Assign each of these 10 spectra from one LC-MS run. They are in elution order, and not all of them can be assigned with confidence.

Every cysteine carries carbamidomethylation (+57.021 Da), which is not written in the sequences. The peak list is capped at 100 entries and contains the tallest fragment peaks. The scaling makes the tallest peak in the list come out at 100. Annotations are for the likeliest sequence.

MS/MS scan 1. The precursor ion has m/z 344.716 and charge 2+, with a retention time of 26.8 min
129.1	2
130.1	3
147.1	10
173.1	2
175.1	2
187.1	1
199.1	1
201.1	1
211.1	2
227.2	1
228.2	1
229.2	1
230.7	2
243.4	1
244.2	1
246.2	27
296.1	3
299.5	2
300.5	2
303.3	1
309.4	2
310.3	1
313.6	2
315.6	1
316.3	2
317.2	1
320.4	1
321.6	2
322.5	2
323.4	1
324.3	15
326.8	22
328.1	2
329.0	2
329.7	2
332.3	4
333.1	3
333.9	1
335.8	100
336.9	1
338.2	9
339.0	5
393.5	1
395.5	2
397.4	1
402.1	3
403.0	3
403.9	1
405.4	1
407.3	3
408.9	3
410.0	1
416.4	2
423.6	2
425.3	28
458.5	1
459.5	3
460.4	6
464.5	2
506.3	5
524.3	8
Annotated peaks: none made
Proposed sequence: unidentified

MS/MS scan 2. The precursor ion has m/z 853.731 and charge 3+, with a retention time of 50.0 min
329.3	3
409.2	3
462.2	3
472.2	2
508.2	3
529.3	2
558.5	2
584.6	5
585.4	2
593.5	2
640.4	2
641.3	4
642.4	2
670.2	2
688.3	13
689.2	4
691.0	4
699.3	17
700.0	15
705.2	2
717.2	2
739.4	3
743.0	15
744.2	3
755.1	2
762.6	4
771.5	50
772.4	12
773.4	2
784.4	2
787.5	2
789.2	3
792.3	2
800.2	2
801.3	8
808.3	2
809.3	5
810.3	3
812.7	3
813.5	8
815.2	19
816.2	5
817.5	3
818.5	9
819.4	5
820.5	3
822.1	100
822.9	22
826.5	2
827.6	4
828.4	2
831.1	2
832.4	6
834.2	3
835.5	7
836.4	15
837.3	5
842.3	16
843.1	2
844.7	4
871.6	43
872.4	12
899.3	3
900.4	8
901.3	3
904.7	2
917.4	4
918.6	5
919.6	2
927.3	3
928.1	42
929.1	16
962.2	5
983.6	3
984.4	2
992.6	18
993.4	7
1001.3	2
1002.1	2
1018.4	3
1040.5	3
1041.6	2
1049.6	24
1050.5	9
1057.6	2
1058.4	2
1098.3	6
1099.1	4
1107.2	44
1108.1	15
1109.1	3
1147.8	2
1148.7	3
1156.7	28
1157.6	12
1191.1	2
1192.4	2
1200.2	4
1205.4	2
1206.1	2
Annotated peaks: none made
Proposed sequence: no peptide assigned

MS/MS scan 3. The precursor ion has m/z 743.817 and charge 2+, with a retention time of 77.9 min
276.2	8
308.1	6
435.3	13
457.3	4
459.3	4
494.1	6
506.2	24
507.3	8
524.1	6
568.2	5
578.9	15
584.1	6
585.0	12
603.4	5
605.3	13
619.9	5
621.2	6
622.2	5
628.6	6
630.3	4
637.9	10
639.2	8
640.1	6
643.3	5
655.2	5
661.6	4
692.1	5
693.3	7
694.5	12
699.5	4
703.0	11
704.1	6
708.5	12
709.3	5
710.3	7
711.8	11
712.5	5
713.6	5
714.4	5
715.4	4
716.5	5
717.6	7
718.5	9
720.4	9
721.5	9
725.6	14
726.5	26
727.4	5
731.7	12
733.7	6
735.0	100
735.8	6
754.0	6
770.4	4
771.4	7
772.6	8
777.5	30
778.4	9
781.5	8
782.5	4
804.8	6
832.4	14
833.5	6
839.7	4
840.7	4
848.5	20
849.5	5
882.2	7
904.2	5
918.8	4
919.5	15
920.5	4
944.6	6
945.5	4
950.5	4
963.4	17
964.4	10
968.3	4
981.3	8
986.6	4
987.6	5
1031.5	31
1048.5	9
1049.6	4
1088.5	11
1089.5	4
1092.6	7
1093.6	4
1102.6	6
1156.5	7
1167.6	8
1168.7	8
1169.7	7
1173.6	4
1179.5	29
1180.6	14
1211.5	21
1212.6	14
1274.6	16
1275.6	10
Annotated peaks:
435.3: y3
506.2: y4
605.3: y5
720.4: y6
777.5: y7
848.5: y8
963.4: y9
1092.6: y10
1179.5: y11
308.1: b2
524.1: b4
639.2: b5
710.3: b6
882.2: b8
981.3: b9
621.2: b5-H2O
692.1: b6-H2O
735.0: p-H2O++
507.3: y4 13C
778.4: y7 13C
849.5: y8 13C
964.4: y9 13C
1093.6: y10 13C
1180.6: y11 13C
Proposed sequence: CM[Oxidation]SEDAGDVAFLR
ID confidence: 99%
Alternative assignments: none close

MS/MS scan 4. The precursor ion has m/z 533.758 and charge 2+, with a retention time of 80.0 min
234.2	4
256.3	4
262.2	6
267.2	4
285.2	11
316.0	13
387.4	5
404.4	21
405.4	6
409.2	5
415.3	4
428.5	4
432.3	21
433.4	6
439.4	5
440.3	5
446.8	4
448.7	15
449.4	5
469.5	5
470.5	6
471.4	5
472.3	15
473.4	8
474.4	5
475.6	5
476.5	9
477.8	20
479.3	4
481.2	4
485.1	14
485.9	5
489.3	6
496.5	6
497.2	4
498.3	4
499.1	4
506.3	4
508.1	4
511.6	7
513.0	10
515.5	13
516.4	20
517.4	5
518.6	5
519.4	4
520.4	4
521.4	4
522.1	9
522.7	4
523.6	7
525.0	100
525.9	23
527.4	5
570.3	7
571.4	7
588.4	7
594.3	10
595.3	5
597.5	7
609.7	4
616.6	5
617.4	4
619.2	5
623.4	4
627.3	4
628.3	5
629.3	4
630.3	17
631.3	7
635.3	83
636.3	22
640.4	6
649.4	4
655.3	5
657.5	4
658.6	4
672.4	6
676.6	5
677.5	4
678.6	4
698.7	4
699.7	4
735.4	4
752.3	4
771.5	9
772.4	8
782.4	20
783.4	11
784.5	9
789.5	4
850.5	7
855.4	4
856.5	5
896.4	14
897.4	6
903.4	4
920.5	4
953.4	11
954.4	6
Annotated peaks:
409.2: y3
635.3: y5
782.4: y6
896.4: y7
448.7: y7++
953.4: y8
285.2: b3
432.3: b4
789.5: b7
920.5: b8
267.2: b3-H2O
640.4: b6-H2O
903.4: b8-NH3
630.3: a6
525.0: p-H2O++
433.4: b4 13C
636.3: y5 13C
783.4: y6 13C
897.4: y7 13C
954.4: y8 13C
Proposed sequence: LGNFPEMMK
ID confidence: 90%
Alternative assignments: none close

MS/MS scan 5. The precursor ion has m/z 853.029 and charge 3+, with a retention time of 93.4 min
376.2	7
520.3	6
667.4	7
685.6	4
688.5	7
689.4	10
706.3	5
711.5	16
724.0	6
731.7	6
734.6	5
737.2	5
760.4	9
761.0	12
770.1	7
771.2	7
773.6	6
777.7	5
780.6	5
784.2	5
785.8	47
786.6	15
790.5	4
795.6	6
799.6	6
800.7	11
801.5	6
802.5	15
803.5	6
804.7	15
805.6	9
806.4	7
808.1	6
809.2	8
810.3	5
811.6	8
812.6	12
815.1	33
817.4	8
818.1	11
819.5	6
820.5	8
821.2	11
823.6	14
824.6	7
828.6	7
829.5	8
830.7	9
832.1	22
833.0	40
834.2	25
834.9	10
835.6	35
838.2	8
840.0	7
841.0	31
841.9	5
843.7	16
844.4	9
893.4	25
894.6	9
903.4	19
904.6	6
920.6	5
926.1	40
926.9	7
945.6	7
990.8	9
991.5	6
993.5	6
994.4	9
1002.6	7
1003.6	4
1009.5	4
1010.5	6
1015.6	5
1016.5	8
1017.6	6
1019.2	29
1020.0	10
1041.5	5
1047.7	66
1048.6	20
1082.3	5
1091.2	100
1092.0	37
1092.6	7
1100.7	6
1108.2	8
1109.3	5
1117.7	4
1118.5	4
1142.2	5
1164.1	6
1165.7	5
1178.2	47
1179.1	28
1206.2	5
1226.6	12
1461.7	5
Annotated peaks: none made
Proposed sequence: no peptide assigned

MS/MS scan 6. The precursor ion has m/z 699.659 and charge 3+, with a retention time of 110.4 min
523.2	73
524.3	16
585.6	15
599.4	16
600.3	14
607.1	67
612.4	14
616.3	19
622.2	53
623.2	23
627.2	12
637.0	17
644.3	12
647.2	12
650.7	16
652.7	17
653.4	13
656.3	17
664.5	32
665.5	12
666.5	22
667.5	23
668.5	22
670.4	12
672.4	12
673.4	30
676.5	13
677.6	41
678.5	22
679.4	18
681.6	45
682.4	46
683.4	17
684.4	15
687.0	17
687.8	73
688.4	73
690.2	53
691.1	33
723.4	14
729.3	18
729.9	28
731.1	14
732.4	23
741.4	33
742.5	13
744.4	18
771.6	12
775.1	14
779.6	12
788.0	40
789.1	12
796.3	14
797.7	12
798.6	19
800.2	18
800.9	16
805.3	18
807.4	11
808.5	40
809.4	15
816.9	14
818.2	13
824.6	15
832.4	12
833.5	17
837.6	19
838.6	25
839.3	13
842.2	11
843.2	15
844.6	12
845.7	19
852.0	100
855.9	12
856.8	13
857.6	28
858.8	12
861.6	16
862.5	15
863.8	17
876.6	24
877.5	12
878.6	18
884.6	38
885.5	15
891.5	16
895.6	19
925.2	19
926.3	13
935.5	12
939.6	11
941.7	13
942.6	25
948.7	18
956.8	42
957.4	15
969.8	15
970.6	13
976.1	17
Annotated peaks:
523.2: y4
622.2: y5
808.5: y6
677.6: y11++
741.4: y12++
833.5: y14++
956.8: y16++
616.3: b6
744.4: b7
788.0: b14++
524.3: y4 13C
623.2: y5 13C
809.4: y6 13C
Proposed sequence: ANMDALQLEDSTWVTQM[Oxidation]K
ID confidence: 99%
Alternative assignments: none close

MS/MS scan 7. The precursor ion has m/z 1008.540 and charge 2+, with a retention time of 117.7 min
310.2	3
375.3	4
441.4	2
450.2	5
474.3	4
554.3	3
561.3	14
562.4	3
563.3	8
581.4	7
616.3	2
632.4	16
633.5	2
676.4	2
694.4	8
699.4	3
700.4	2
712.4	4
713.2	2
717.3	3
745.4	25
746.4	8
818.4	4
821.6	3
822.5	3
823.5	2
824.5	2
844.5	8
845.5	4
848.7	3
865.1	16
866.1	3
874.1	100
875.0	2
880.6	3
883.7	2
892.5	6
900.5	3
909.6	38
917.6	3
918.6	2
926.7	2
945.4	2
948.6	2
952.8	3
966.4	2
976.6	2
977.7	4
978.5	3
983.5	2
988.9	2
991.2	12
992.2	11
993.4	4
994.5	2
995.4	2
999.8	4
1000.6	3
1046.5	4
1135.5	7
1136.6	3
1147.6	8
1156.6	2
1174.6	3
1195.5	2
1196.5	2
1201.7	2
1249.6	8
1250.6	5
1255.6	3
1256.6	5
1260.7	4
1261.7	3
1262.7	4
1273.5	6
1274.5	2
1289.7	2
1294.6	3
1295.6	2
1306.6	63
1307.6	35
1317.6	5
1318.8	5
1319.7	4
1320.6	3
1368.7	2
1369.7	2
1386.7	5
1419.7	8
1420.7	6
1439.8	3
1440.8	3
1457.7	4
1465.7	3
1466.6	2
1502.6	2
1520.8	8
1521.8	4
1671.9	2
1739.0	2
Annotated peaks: none made
Proposed sequence: no peptide assigned

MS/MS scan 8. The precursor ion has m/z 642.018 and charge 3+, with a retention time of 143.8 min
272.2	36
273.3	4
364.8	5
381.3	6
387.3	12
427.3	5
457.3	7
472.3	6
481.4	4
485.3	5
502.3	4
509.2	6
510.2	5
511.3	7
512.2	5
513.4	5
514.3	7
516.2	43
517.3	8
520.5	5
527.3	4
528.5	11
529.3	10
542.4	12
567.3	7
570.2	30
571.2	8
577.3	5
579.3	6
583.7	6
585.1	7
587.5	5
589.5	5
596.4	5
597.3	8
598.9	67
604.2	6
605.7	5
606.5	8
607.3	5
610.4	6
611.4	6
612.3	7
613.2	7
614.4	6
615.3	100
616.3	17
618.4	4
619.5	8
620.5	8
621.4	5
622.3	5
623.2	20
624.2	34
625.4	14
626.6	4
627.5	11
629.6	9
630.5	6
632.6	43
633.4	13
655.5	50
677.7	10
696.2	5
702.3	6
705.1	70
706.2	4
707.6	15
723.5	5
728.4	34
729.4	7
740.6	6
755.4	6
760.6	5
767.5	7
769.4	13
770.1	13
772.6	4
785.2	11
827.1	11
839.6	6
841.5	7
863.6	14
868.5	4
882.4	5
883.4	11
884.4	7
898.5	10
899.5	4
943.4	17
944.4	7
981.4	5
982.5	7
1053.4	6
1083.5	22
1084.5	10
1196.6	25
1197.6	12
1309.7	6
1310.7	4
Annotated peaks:
272.2: y2
387.3: y3
516.2: y4
615.3: y5
728.4: y6
841.5: y7
485.3: y8++
677.7: y12++
863.6: y15++
457.3: b4
898.5: b8
1083.5: b10
542.4: b10++
1196.6: b11
598.9: b11++
1309.7: b12
655.5: b12++
705.1: b13++
769.4: b14++
827.1: b15++
597.3: y5-H2O
570.2: y10++ or b5
517.3: y4 13C
616.3: y5 13C
729.4: y6 13C
899.5: b8 13C
1084.5: b10 13C
1197.6: b11 13C
1310.7: b12 13C
Proposed sequence: VVEELSQLGQLLVEDPR
ID confidence: 99%
Alternative assignments: none close

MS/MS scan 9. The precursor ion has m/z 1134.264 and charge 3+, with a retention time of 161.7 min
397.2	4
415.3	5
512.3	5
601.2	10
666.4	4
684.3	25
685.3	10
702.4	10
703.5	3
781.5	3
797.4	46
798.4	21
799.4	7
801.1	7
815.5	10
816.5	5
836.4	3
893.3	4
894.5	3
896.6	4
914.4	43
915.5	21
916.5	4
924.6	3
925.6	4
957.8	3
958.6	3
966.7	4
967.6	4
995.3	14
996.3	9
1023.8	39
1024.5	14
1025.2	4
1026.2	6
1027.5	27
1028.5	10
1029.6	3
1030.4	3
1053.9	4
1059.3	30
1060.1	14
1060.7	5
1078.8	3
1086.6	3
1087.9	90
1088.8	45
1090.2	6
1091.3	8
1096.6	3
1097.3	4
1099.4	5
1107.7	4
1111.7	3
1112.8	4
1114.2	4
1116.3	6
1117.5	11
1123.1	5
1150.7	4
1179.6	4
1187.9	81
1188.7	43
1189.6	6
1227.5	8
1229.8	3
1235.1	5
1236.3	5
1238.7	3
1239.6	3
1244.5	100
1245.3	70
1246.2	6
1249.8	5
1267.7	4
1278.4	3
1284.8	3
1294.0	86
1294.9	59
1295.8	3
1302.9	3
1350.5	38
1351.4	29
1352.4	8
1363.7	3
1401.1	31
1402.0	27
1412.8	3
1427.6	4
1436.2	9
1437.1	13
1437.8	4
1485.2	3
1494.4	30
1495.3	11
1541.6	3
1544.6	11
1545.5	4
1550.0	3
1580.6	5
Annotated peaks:
1150.7: y9
1249.8: y10
966.7: y16++
995.3: y17++
1023.8: y18++
1059.3: y19++
1087.9: y20++
1187.9: y22++
1244.5: y23++
1294.0: y24++
1350.5: y25++
1401.1: y26++
1436.2: y27++
1544.6: y29++
415.3: b4
601.2: b6
702.4: b7
815.5: b8
914.4: b9
1027.5: b10
1412.8: b15
397.2: b4-H2O
684.3: b7-H2O
797.4: b8-H2O
685.3: b7-H2O 13C
703.5: b7 13C
798.4: b8-H2O 13C
816.5: b8 13C
915.5: b9 13C
1028.5: b10 13C
Proposed sequence: [Acetyl]-AEATDATLVLVTGAGGFIATHIVKQLQEEGYR
ID confidence: 99%
Alternative assignments: none close

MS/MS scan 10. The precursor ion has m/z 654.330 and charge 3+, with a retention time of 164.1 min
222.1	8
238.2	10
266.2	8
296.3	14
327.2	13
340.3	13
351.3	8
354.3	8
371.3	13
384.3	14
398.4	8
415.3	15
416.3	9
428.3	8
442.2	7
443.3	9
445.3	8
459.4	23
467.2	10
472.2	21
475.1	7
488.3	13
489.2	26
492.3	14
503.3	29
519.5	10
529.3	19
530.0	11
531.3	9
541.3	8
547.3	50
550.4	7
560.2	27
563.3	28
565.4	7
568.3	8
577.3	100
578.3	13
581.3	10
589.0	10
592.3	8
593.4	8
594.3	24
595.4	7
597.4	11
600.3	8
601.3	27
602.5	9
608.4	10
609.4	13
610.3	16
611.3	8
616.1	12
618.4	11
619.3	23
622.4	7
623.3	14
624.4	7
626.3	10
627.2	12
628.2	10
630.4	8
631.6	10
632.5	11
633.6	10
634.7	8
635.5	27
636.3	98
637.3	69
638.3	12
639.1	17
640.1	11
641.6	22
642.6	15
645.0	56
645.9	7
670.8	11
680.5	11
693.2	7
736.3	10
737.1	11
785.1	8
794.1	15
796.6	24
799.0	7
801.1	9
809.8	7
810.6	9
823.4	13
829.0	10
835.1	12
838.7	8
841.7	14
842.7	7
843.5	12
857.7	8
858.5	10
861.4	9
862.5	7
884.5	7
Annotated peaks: none made
Proposed sequence: unknown

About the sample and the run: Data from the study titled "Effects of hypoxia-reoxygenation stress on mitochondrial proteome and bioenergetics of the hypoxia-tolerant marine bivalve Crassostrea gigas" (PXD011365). Sample organism: Magallana gigas. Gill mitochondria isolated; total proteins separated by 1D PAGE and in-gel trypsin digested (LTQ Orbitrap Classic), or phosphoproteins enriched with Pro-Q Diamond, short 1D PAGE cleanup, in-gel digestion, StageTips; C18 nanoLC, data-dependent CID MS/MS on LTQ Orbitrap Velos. The sample: material: gill mitochondria; extract: phosphoprotein-enriched mitochondrial proteins. For digestion, trypsin was used. Peptide fragmentation: CID. Low-resolution MS/MS; allow 0.5 m/z on fragment masses.